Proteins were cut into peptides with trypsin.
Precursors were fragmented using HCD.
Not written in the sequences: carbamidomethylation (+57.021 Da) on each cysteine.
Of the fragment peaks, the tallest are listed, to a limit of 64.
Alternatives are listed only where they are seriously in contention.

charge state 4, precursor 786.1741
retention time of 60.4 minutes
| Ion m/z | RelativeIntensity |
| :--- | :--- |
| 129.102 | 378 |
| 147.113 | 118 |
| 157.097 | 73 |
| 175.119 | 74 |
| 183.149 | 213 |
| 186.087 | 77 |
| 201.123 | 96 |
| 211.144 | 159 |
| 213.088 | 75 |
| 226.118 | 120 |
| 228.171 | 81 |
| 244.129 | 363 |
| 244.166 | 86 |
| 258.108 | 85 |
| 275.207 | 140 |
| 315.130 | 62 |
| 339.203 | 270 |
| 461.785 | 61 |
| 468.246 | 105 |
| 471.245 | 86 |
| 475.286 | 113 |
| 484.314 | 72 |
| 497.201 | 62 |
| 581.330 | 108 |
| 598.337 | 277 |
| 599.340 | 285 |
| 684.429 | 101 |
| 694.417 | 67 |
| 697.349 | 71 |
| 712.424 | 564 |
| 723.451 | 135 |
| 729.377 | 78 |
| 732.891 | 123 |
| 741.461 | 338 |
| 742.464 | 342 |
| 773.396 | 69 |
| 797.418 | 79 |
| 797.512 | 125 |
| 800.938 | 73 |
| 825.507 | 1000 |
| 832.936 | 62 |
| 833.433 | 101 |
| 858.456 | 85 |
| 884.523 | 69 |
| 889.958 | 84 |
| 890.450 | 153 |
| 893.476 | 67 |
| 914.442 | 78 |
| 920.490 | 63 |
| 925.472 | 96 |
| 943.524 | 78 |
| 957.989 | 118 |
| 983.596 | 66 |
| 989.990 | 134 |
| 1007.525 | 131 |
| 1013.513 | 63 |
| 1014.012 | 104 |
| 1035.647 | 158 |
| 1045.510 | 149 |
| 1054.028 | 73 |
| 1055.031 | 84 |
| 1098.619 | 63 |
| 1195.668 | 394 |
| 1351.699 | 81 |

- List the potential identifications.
  KLELDILPLQEANAELSEKSGM[Oxidation]LQAEKK (0.99)

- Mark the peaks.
  147.11 is y1, 275.21 is y2, 475.29 is y4, 920.49 is y8, 1007.53 is y9, 1351.70 is y12, 732.89 is y13(2+), 797.42 is y14(2+), 832.94 is y15(2+), 889.96 is y16(2+), 925.47 is y17(2+), 989.99 is y18(2+), 1054.03 is y19(2+), 484.31 is b4, 599.34 is b5, 712.42 is b6, 825.51 is b7, 461.79 is b8(2+), 1035.65 is b9, 129.10 is y1-18, 943.52 is y9-64, 800.94 is y15-64(2+), 893.48 is y17-64(2+), 957.99 is y18-64(2+), 1045.51 is y19-17(2+), 581.33 is b5-18, 694.42 is b6-18, 684.43 is a6, 797.51 is a7, 183.15 is internal-LP-28, 186.09 is internal-AN, 201.12 is internal-LS, 211.14 is internal-LP, 258.11 is internal-QE, 315.13 is internal-EAN, 339.20 is internal-PLQ, 468.25 is internal-PLQE, 471.25 is internal-LELD, 833.43 is y15(2+) M+1

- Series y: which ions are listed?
  y1, y2, y4, y8, y9, y12, y13, y14, y15, y16, y17, y18 and y19.